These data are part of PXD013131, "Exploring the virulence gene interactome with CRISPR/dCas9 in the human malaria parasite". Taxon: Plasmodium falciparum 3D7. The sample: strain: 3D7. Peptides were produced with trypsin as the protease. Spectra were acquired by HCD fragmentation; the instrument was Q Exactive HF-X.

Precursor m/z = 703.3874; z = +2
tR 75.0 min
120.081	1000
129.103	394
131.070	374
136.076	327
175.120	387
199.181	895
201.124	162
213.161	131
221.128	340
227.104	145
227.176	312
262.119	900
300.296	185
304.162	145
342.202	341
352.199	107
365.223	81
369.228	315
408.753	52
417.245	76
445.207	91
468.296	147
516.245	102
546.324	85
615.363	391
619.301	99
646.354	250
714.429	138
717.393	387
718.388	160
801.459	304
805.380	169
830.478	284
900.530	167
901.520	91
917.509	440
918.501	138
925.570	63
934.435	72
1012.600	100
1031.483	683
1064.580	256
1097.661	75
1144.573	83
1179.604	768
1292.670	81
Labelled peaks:
120.081,Imm-F
199.181,a2
1179.604,y10
917.509,y8
175.120,y1
717.393,y6
342.202,b3
227.176,b2
830.478,y7
1064.580,y9
646.354,y5
201.124,internal-SL
304.162,y2
417.245,y3
Call: IIDFSLATQIER
Estimated probability: 99%
Modifications: none
Molecular formula: C63H104N16O20
Monoisotopic mass: 1404.7613 Da
Source protein: Coatomer subunit gamma (PF3D7_1145100, Q8IHR6)
Position in protein: 143-154
Organism: Plasmodium falciparum
Neutral mass: 1404.760 Da